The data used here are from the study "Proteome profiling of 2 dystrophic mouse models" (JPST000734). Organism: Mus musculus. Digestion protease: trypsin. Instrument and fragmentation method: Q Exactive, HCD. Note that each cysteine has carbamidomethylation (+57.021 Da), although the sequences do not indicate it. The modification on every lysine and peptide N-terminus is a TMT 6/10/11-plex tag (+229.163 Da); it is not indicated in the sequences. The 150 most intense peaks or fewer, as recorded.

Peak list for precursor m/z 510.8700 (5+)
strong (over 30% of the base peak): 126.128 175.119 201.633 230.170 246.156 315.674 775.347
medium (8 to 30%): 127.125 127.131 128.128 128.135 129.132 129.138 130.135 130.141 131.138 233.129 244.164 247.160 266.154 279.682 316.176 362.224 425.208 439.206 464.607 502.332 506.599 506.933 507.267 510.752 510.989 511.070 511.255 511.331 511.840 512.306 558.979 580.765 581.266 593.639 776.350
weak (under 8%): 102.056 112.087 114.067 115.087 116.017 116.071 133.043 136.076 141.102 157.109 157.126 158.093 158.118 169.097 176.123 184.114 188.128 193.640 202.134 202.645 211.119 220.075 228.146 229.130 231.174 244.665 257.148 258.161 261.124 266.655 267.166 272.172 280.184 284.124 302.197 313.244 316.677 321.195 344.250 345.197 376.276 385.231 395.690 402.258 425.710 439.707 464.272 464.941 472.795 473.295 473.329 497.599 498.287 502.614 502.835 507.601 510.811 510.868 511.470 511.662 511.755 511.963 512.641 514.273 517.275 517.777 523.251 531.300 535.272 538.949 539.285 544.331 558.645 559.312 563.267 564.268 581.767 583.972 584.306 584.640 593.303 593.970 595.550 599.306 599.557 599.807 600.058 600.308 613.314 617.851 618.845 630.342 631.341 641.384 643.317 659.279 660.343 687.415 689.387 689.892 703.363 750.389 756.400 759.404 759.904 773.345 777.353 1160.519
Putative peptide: REDCSPADKPYIEEARR
Assignment confidence: 99%
Mods: only the fixed ones
Molecular formula: C102[13C]8H178N30[15N]2O35S
Error: +2.9 ppm
Explained intensity: 58%
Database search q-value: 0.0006
Organism: Mus musculus
Observed mass: 2549.314 Da
Order not shown by the fragments: P6-A7, A15-R16
Peak assignments: 102.056 is immonium E | 112.087 is immonium R-NH3 | 126.128 is tag reporter | 127.125 is tag reporter | 127.131 is tag reporter | 128.128 is tag reporter | 128.135 is tag reporter | 129.132 is tag reporter | 129.138 is tag reporter | 130.135 is tag reporter | 130.141 is tag reporter | 131.138 is tag reporter | 133.043 is immonium C(cam) | 136.076 is immonium Y | 157.109 is y1-H2O | 158.093 is y1-NH3 | 175.119 is y1 | 176.123 is y1 M+1 | 193.640 is b1(2+) | 201.633 is y3(2+) | 202.134 is y3(2+) M+1 | 230.170 is whole tag | 231.174 is whole tag M+1 | 257.148 is y4-H2O(2+) | 258.161 is b2(2+) | 266.154 is y4(2+) | 266.655 is y4(2+) M+1 | 284.124 is internal-PAD | 315.674 is b3(2+) | 316.176 is b3(2+) M+1 | 316.677 is b3(2+) M+2 | 385.231 is y3-NH3 | 395.690 is b4(2+) | 402.258 is y3 | 439.206 is b5(2+) | 439.707 is b5(2+) M+1 | 464.272 is y9(3+) | 464.607 is y9(3+) M+1 | 464.941 is y9(3+) M+2 | 498.287 is b2-NH3 | 502.614 is y10(3+) | 506.599 is b9(3+) | 506.933 is b9(3+) M+1 | 507.267 is b9(3+) M+2 | 507.601 is b9(3+) M+3 | 510.868 is precursor(5+) | 511.070 is precursor(5+) M+1 | 514.273 is y4-NH3 | 517.275 is y8(2+) | 517.777 is y8(2+) M+1 | 523.251 is b7(2+) | 531.300 is y4 | 538.949 is b10(3+) | 539.285 is b10(3+) M+1 | 544.331 is internal-ADK | 558.645 is y12(3+) | 558.979 is y12(3+) M+1 | 559.312 is y12(3+) M+2 | 580.765 is b8(2+) | 581.266 is b8(2+) M+1 | 581.767 is b8(2+) M+2 | 593.303 is b11(3+) | 593.639 is b11(3+) M+1 | 593.970 is b11(3+) M+2 | 613.314 is b3-NH3 | 630.342 is b3 | 631.341 is b3 M+1 | 641.384 is internal-PADK | 643.317 is y5-NH3 | 660.343 is y5 | 750.389 is b9-H2O(2+) | 756.400 is y6-NH3 | 773.345 is b4-NH3 | 1160.519 is b8